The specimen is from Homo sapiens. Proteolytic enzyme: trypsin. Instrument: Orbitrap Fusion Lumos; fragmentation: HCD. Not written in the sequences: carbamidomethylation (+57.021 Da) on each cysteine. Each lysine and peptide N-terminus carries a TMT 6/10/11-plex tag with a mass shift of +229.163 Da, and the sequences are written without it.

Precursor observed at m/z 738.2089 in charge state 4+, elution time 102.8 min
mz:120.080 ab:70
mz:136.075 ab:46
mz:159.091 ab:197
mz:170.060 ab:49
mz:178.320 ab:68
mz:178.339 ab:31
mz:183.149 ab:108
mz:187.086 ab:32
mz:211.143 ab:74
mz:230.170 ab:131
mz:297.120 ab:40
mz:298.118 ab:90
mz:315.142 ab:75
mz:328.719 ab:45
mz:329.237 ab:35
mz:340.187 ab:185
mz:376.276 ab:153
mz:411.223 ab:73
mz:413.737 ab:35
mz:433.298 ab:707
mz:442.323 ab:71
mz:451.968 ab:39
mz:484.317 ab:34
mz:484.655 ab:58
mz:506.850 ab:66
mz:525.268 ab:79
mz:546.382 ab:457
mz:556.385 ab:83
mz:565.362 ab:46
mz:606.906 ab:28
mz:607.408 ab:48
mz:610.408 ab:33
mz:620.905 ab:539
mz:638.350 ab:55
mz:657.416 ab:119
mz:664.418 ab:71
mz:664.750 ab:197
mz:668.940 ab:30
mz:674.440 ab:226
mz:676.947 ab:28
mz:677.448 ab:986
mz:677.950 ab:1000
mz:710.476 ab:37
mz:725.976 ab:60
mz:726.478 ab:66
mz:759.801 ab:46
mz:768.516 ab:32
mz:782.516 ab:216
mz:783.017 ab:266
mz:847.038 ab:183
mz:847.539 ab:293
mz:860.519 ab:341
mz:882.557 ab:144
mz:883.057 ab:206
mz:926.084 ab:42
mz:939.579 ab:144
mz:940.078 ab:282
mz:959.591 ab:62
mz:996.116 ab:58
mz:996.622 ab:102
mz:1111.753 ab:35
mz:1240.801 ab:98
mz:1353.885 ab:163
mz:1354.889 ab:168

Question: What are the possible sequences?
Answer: IKVVNVELPIEANLVWQLGK
Confidence: firm

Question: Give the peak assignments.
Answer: 159.09 imm. W; 183.15 int(LP-CO); 211.14 int(LP); 230.17 tag ion; 340.19 int(ELP); 376.28 y1; 411.22 int(PIEA); 433.30 y2; 506.85 b5 2+; 525.27 int(PIEAN); 546.38 y3; 556.39 b6 2+; 620.91 b7 2+; 638.35 int(PIEANL); 657.42 y4-NH3; 668.94 b8-NH3 2+; 674.44 y4; 677.45 b8 2+; 677.95 b8 2+ iso1; 725.98 b9 2+; 726.48 b9 2+ iso1; 782.52 b10 2+; 783.02 b10 2+ iso1; 847.04 b11 2+; 847.54 b11 2+ iso1; 860.52 y5; 882.56 b12 2+; 883.06 b12 2+ iso1; 939.58 b13 2+; 940.08 b13 2+ iso1; 959.59 y6; 996.12 b14 2+; 996.62 b14 2+ iso1; 1111.75 b6; 1240.80 b7; 1353.89 b8; 1354.89 b8 iso1

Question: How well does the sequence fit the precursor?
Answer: Theoretical m/z 738.2082; mass error +1.0 ppm.

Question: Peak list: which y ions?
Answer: y1, y2, y3, y4, y5 and y6.

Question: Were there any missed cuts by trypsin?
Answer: 1: after K2.

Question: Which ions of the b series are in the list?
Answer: b5, b6, b7, b8, b9, b10, b11, b12, b13 and b14.